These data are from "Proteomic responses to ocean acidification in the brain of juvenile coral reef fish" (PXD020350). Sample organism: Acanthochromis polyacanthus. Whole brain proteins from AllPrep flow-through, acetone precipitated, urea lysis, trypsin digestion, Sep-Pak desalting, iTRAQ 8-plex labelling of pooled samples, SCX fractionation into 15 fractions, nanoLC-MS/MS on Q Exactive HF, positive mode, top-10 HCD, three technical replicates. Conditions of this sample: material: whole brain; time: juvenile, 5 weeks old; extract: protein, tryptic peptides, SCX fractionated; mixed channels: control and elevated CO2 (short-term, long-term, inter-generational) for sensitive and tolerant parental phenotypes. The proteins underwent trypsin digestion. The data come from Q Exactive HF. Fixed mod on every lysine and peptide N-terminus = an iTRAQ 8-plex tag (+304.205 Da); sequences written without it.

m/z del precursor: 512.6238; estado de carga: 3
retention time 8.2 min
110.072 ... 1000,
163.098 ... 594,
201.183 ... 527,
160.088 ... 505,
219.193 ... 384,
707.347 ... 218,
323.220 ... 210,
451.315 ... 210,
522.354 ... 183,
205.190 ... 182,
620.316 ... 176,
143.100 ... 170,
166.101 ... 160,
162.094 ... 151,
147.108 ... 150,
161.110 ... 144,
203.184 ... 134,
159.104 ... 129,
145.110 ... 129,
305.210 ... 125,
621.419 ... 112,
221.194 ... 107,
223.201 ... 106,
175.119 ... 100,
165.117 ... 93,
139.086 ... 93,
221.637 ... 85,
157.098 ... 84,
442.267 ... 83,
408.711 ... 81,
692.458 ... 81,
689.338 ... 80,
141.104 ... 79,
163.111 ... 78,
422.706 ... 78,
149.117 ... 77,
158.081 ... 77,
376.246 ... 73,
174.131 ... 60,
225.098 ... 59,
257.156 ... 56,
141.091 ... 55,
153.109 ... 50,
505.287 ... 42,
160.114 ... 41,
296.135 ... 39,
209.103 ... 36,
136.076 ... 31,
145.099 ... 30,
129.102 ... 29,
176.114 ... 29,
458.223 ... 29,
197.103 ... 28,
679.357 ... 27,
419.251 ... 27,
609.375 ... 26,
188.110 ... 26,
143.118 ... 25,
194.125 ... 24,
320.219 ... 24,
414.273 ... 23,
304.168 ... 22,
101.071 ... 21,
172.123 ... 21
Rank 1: AEDSHAVAK
Probability: 99%
Other contenders: none
Modified residues: only the fixed ones; Error: -4.5 ppm; Share of listed intensity explained: 31%; Bond coverage: 8 of 8; Source protein: Lamin B2 (A0A3Q1FU67); Protein's organism: Acanthochromis polyacanthus; Measured neutral mass: 1534.850 Da; Order not shown by the fragments: none
Peak identities:
110.072 ... 1000 (imm. H),
163.098 ... 594 (?),
201.183 ... 527 (?),
160.088 ... 505 (?),
219.193 ... 384 (?),
707.347 ... 218 (b4),
323.220 ... 210 (?),
451.315 ... 210 (y1),
522.354 ... 183 (y2),
205.190 ... 182 (?),
620.316 ... 176 (b3),
143.100 ... 170 (?),
166.101 ... 160 (?),
162.094 ... 151 (?),
147.108 ... 150 (?),
161.110 ... 144 (?),
203.184 ... 134 (?),
159.104 ... 129 (?),
145.110 ... 129 (?),
305.210 ... 125 (cleaved tag),
621.419 ... 112 (y3),
221.194 ... 107 (?),
223.201 ... 106 (?),
175.119 ... 100 (?),
165.117 ... 93 (?),
139.086 ... 93 (?),
221.637 ... 85 (?),
157.098 ... 84 (?),
442.267 ... 83 (?),
408.711 ... 81 (?),
692.458 ... 81 (y4),
689.338 ... 80 (b4-H2O),
141.104 ... 79 (?),
163.111 ... 78 (?),
422.706 ... 78 (b5++),
149.117 ... 77 (?),
158.081 ... 77 (?),
376.246 ... 73 (b1),
174.131 ... 60 (?),
225.098 ... 59 (?),
257.156 ... 56 (?),
141.091 ... 55 (?),
153.109 ... 50 (?),
505.287 ... 42 (b2),
160.114 ... 41 (?),
296.135 ... 39 (internal SHA),
209.103 ... 36 (?),
136.076 ... 31 (?),
145.099 ... 30 (?),
129.102 ... 29 (?),
176.114 ... 29 (?),
458.223 ... 29 (b6++),
197.103 ... 28 (?),
679.357 ... 27 (a4),
419.251 ... 27 (?),
609.375 ... 26 (?),
188.110 ... 26 (?),
143.118 ... 25 (?),
194.125 ... 24 (?),
320.219 ... 24 (?),
414.273 ... 23 (?),
304.168 ... 22 (?),
101.071 ... 21 (?),
172.123 ... 21 (?)